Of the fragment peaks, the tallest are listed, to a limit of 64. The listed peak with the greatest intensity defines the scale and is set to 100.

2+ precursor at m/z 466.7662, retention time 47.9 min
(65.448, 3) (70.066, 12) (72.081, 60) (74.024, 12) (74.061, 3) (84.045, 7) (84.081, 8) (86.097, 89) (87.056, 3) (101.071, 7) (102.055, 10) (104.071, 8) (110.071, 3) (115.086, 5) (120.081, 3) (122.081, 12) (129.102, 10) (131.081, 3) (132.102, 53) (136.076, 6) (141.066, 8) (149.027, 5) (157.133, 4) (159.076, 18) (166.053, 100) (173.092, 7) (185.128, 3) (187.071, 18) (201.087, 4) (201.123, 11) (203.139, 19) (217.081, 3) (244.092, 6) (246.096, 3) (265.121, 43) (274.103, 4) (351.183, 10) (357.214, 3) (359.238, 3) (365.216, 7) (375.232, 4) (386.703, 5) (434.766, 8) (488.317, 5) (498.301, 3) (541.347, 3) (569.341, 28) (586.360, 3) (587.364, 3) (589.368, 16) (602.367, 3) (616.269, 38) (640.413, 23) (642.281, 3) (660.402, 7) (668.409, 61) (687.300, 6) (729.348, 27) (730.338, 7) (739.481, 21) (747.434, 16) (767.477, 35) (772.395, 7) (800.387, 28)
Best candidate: REVIAVVM(ox) 0.99
Theoretical neutral mass: 931.5161 Da
Precursor mass error: +1.9 ppm
Bonds covered: 4 of 7
Protein match: Protein FAM83D (FAM83D, Q9H4H8)
Taxon: Homo sapiens
Stretches of unproven order: R1-I4
Annotation:
y1 166.053
y2 265.121
b4 498.301
b5 569.341
b6 668.409
b7 767.477
y2-CH4SO 201.123
b7-H2O++ 375.232
a5 541.347
a6 640.413
a7 739.481
precursor-CH4SO++ 434.766
internal IA-CO 157.133
internal IA 185.128
imm V 72.081
imm E-H2O 84.045
imm L/I 86.097
imm E 102.055
Likely co-fragmented peptide: GESATLRSL/2 at m/z 467.25, with y1 132.102, b2 187.071, b3 274.103, y4 488.317, y5 589.368, y6 660.402, y7 747.434

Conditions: The sample comes from Homo sapiens. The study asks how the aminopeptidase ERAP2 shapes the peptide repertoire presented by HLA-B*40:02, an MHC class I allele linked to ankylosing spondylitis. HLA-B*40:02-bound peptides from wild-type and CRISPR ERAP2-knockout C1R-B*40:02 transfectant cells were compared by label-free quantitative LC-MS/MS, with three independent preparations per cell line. Sample details: strain: HMy2.C1R transfected with HLA-B*40:02; material: B lymphoblastoid cells; extract: HLA class I-bound peptides (W6/32 immunoaffinity, acid elution). Take into account that no protease digestion was applied to these peptides. The spectra come from Q Exactive, and fragmentation was by HCD.